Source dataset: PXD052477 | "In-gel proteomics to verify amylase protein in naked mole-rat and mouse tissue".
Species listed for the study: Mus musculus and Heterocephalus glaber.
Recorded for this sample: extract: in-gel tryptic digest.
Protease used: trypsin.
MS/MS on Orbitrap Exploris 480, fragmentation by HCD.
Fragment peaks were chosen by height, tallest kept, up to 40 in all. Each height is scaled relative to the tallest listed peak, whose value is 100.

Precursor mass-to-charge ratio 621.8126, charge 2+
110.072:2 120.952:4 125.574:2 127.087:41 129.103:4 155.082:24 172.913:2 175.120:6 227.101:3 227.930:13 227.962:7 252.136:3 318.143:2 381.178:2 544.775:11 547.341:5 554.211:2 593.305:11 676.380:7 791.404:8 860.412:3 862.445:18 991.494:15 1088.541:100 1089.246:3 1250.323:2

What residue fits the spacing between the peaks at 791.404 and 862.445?
The separation is 71.041, consistent with alanine (A) at residue mass 71.037.

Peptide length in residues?
11 amino acid residues.

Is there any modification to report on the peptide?
Modifications to report: none.

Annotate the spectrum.
175.120  y1 +R
547.341  y4 +LMK
676.380  y5 +E
791.404  y6 +D
862.445  y7 +A
991.494  y8 +E
1088.541  y9 +P
544.775  y9++
593.305  y10++ +P
155.082  b2 +GP
252.136  b3 +P
381.178  b4 +E
127.087  a2
227.101  internal PE

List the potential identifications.
GPPEADELMKR
Confidence: 99%
Competing matches: nothing close